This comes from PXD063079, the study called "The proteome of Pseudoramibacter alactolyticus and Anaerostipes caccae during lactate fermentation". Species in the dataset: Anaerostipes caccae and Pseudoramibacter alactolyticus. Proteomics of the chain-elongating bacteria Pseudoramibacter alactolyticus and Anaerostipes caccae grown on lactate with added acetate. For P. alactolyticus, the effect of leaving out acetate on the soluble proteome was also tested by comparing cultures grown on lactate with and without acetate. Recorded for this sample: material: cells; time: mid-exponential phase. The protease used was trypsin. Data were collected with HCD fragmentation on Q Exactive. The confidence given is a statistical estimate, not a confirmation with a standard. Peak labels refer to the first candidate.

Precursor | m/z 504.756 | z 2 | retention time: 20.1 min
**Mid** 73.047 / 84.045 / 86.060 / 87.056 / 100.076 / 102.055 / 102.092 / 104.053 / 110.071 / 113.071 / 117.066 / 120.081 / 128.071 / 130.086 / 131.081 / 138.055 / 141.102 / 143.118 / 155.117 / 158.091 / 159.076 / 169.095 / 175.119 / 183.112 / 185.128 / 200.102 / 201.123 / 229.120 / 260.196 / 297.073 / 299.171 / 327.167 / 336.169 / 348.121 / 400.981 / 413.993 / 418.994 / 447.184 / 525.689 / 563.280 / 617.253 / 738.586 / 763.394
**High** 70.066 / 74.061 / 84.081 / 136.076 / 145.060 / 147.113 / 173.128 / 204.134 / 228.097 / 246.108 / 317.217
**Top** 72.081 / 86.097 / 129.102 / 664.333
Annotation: 147.113 y(1); 204.134 y(2); 317.217 y(3); 563.280 y(5); 664.333 y(6); 763.394 y(7); 145.060 b(2); 246.108 b(3); 129.102 y(1)-H2O; 130.086 y(1)-NH3; 228.097 b(3)-H2O; 327.167 b(4)-H2O; 117.066 a(2); 131.081 int. GT-CO; 159.076 int. GT; 173.128 int. TV-CO; 183.112 int. TV-H2O; 201.123 int. TV; 229.120 int. DI; 348.121 int. TMD; 72.081 imm V; 74.061 imm T; 84.081 imm K-NH3; 86.097 imm L/I; 104.053 imm M
ID: SGTVTMDIGK
Assignment confidence: 99%
Close rivals: -
Elemental formula: C41H73N11O16S; Monoisotopic mass: 1007.4957 Da; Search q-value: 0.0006; Protein match: Large ribosomal subunit protein uL1 (rplA, E6MHT0); Position in protein: 142-151; Organism: Pseudoramibacter alactolyticus